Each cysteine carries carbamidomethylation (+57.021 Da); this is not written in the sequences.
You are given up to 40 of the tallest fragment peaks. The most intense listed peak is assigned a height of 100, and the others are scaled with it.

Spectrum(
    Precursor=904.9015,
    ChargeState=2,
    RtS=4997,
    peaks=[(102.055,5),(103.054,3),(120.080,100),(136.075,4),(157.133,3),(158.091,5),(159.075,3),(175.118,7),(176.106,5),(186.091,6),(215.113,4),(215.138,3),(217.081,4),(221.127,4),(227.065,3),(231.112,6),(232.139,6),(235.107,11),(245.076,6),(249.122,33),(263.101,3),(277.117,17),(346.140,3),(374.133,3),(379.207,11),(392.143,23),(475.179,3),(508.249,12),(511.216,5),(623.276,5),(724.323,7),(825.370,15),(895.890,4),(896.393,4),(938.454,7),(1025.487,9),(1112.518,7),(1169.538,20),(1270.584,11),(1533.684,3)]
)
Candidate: FEDFTGSSLTTDEFGR (confidence 0.99)
Chemical formula: C79H113N19O30 | Theoretical neutral mass: 1807.7901 Da | Intensity explained: 88% | Backbone bonds with an ion: 14 of 15 | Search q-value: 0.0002 | Measured neutral mass: 1807.788 Da | Residues the ladder does not order: F1-E2
Assignments:
Imm-E: 102.055
Imm-F: 120.080
y1-NH3: 158.091
internal TG: 159.075
y1: 175.118
y2-NH3: 215.113
internal LT: 215.138
internal TD: 217.081
internal ED-H2O: 227.065
y2: 232.139
internal DF-CO: 235.107
internal ED: 245.076
a2: 249.122
internal DF: 263.101
b2: 277.117
b3-H2O: 374.133
y3: 379.207
b3: 392.143
y4: 508.249
y5: 623.276
y6: 724.323
y7: 825.370
precursor-H2O^2: 895.890
precursor-NH3^2: 896.393
y8: 938.454
y9: 1025.487
y10: 1112.518
y11: 1169.538
y12: 1270.584

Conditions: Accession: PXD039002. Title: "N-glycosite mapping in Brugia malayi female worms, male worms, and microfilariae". This sample is of Brugia malayi origin. The study maps N-linked glycosylation sites across the proteome of the filarial parasite Brugia malayi at three host stages: adult female worms, adult male worms and microfilariae. Tryptic peptides were deglycosylated with PNGase F in 18O water, either without enrichment (total) or after Fbs1-GYR enrichment of N-glycopeptides. Each stage sample was a pooled lysate analysed in technical triplicate. Experimental condition: material: microfilariae; time: microfilariae; treatment: PNGase F deglycosylation in 18O water; extract: total tryptic peptides (no enrichment). Enzymatic digestion was performed using trypsin. Which instrument and fragmentation? Q Exactive and HCD.